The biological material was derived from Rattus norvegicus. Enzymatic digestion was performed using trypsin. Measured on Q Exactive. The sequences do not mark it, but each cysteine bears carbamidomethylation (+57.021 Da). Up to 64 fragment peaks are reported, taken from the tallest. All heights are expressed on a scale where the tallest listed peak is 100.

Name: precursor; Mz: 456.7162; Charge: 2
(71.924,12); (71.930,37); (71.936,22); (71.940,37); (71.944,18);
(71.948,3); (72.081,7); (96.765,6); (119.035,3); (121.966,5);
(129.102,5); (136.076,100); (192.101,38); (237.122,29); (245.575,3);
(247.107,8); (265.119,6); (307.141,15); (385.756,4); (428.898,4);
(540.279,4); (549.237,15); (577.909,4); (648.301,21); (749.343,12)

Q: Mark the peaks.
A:
imm(Y) 136.076
a(2) 237.122
y(5) 648.301
y(2) 307.141
y(4) 549.237
b(2)-H2O 247.107
imm(V) 72.081
b(2) 265.119
y(1)-H2O 129.102

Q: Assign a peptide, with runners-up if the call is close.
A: YTVNQCK
How sure: high, 90%
Could also be: none in contention

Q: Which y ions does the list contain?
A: y2, y4 and y5.

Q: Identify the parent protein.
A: Ceruloplasmin (Cp, P13635), residues 707 to 713.